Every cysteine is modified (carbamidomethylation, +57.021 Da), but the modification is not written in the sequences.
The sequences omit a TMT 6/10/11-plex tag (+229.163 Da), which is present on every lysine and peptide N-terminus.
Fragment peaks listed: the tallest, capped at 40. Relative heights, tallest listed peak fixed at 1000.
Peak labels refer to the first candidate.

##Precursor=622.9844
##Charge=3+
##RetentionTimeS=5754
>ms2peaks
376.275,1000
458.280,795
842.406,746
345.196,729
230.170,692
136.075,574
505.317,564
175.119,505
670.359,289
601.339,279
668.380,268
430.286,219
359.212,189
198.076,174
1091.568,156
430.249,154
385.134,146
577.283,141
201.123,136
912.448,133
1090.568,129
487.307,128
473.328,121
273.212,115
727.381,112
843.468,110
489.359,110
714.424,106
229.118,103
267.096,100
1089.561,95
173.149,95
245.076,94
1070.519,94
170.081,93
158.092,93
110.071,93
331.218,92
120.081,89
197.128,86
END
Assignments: 136.075 -> immonium Y; 201.123 -> internal-DI-CO; 229.118 -> internal-DI; 230.170 -> tag ion; 245.076 -> internal-DE; 345.196 -> b1; 376.275 -> y1; 385.134 -> internal-PN[+0.9840]GD; 430.286 -> a2; 458.280 -> b2; 487.307 -> y2-H2O; 505.317 -> y2; 668.380 -> y3; 670.359 -> b4; 727.381 -> b5; 842.406 -> b6; 912.448 -> y5; 1070.519 -> b8
Candidate: DLPN[+0.9840]GDIDEYEK, probability 0.98
PTMs: deamidation on N4
Error: +0.7 ppm
Explained intensity: 69%
Cleavages seen: 10 of 11
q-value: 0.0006
Source protein: ATP-dependent RNA helicase DDX50 (DDX50, Q9BQ39)
Position in protein: 95-106
Observed mass: 1865.931 Da

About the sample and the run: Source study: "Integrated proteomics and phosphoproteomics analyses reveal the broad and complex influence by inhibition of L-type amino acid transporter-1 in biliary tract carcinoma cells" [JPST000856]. The sample was taken from Homo sapiens. Experimental condition: strain: HuCCT1; material: biliary tract cancer cells; extract: whole proteome. The proteins had been digested by trypsin. The instrument in this experiment was Q Exactive.